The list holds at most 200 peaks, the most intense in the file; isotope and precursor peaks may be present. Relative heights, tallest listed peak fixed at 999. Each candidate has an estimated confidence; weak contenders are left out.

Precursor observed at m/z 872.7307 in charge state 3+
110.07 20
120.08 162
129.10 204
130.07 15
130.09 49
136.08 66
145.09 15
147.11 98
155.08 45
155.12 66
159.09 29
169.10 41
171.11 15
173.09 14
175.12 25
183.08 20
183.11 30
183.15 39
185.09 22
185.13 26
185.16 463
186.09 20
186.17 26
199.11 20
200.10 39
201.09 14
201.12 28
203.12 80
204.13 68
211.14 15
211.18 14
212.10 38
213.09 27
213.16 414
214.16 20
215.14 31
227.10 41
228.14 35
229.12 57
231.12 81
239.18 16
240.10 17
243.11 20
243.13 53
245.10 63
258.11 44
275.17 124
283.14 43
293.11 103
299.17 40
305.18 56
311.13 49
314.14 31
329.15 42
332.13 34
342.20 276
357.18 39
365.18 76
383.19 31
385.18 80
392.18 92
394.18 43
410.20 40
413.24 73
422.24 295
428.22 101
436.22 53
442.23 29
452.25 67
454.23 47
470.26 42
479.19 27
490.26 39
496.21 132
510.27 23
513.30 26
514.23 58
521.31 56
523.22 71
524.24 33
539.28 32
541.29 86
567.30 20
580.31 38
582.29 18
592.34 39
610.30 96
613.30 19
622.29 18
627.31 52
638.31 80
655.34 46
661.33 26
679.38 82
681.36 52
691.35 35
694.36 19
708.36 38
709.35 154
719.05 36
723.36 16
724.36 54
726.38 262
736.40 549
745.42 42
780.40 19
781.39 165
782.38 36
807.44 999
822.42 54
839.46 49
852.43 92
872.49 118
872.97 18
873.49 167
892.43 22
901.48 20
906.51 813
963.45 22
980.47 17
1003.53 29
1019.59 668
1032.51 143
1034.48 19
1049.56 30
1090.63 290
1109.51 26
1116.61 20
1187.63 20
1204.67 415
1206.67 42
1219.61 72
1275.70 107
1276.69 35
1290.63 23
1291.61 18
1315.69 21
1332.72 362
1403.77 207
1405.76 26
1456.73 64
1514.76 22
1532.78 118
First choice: VMYEVFPM[+15.9949]SFLM[+15.9949]EQAGGQSFTGK
Chance of being right: 90%
Also possible: -
Modified residues: oxidation on M8 and oxidation on M12
Elemental formula: C117H174N26O36S3
Precursor mass error: -1.7 ppm
Share of listed intensity explained: 12%
Protein: Fructose-1,6-bisphosphatase, cytosolic (LOC100821589, I1HTQ8)
Position in protein: 280-302
Taxon: Brachypodium distachyon
Residues whose order the peaks leave open: V1-M2, F6-M12, G17-Q18
Fragment matches: immonium F = 120.08 | y1-H2O = 129.10 | y1-NH3 = 130.09 | immonium Y = 136.08 | y1 = 147.11 | a2 = 203.12 | y2 = 204.13 | b2 = 231.12 | y3 = 305.18 | b3 = 394.18 | y4 = 452.25 | b4 = 523.22 | y5 = 539.28 | b5 = 622.29 | y7 = 724.36 | y8 = 781.39 | y9 = 852.43 | y10-NH3 = 963.45 | y10 = 980.47 | y11 = 1109.51

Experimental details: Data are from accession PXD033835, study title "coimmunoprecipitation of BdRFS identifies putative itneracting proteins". The sample material stems from Brachypodium distachyon. Sample details: material: leaf; health: healthy; extract: co-immunoprecipitation eluate, in-gel trypsin digest. Proteolytic enzyme: trypsin. Mass spectrometer: Q Exactive HF. Fragments with a clear isotope pattern were recalculated as singly charged ions.